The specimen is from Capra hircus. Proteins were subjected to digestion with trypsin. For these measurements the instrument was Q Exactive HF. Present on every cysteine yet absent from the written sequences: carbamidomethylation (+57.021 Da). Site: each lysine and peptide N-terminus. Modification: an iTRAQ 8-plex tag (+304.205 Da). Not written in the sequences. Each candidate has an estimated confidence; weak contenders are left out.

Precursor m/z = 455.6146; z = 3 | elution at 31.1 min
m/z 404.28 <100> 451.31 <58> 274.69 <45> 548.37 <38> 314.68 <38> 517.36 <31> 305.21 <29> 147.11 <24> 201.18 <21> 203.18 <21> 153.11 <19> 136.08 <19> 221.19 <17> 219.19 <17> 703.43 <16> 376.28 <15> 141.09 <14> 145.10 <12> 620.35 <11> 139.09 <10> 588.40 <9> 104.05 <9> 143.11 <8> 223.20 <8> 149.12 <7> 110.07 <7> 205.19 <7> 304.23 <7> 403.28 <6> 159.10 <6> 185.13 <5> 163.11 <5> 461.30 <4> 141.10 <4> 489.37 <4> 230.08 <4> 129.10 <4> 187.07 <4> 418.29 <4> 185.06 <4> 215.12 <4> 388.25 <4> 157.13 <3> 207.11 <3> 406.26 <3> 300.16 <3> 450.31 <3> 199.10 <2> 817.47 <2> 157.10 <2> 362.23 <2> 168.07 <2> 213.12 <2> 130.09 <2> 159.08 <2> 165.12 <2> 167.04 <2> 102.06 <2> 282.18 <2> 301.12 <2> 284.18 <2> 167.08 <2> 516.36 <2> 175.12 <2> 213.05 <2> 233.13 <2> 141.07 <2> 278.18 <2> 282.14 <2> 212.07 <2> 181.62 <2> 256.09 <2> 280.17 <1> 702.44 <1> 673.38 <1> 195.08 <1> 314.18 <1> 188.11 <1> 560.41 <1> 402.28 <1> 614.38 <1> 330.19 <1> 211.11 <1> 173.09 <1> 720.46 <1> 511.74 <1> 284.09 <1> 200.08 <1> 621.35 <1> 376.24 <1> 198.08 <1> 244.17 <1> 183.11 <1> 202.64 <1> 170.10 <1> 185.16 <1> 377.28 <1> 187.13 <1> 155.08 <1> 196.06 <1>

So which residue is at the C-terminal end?
Lysine, symbol K.

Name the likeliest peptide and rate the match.
VLADNPK [95%]

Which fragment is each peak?
404.28 = b1, 451.31 = y1, 274.69 = y2²⁺, 548.37 = y2, 517.36 = b2, 305.21 = cleaved tag, 703.43 = b4, 376.28 = a1, 588.40 = b3, 185.13 = int. LA, 489.37 = a2, 230.08 = int. DN, 187.07 = int. AD, 157.13 = int. LA-CO, 300.16 = int. LAD, 817.47 = b5, 159.08 = int. AD-CO, 560.41 = a3